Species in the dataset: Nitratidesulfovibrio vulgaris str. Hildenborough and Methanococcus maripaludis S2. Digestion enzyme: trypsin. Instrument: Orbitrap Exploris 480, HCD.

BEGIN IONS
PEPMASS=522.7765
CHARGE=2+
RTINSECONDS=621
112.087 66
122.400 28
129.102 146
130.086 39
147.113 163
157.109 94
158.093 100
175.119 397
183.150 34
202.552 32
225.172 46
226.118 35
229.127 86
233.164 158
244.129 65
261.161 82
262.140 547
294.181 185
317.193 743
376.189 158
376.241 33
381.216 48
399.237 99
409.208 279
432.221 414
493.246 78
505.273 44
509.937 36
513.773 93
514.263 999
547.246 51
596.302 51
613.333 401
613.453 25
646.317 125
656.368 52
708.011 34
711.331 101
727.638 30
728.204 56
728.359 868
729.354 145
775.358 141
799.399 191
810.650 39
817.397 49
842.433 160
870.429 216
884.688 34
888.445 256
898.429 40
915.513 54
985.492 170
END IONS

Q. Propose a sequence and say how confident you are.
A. RLEVDDAAR
Assignment confidence: high

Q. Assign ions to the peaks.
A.
112.087  immonium R-NH3
157.109  y_1-H2O
158.093  y_1-NH3
175.119  y_1
229.127  y_2-NH3
317.193  y_3
399.237  b_3
432.221  y_4
513.773  prec-H2O^2
514.263  prec-NH3^2
547.246  y_5
596.302  b_5-NH3
613.333  b_5
646.317  y_6
711.331  b_6-NH3
728.359  b_6
775.358  y_7
799.399  b_7
842.433  a_8
870.429  b_8
888.445  y_8

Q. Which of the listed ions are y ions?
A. y1, y3, y4, y5, y6, y7 and y8.

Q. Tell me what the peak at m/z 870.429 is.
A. Identity of m/z 870.429: b_8 - the first 8 residues (RLEVDDAA), charge 1+.